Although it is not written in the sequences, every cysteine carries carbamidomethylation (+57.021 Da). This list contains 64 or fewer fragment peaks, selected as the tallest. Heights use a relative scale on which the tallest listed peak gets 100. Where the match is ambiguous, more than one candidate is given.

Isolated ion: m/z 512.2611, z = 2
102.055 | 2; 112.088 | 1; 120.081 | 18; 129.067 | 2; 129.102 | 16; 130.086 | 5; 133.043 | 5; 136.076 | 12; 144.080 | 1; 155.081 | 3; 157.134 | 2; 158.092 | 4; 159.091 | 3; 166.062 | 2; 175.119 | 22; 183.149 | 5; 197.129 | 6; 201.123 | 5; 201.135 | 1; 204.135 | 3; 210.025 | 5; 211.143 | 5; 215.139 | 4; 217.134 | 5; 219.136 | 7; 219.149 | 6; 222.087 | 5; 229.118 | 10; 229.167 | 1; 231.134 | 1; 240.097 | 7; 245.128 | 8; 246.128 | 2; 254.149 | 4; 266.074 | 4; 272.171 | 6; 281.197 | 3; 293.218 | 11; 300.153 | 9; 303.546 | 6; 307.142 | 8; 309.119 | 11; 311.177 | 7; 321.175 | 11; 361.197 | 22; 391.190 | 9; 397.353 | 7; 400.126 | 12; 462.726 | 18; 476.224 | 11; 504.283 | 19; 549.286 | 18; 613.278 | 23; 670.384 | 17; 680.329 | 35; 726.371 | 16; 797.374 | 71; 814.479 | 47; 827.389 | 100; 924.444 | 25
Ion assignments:
imm. F 120.081
y_1-18 129.102
y_1-17 130.086
b_2 197.129
y_3 321.175
y_8(2+) 462.726
y_5 549.286
y_6 680.329
y_7 827.389
y_8 924.444
Possible peptides:
#1 VPFMIDSSK 0.98
Formula: C46H74N10O14S
Monoisotopic mass: 1022.5107 Da
Backbone bonds with an ion: 5 of 8
From protein: methionine synthase (CHLRE_06g250902v5, A0A2K3DLZ7)
Taxon: Chlamydomonas reinhardtii
Stretches of unproven order: I5-D6, S7-K9

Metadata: The sample is from Chlamydomonas reinhardtii. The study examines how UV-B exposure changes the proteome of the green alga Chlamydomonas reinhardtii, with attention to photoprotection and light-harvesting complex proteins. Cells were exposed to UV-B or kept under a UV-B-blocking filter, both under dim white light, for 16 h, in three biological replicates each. Cells disrupted with glass beads; membrane-enriched pellet solubilized in SDS/Laemmli, stacked in NuPAGE gel, in-gel trypsin digestion; nanoLC-MS/MS on a C18 column with 120-min gradient, Q Exactive HF, label-free. The sample: material: cells, membrane-enriched pellet; treatment: control (UV-B blocked); time: 16 h; medium: High Salt Medium. Digested with trypsin. MS used: Q Exactive HF.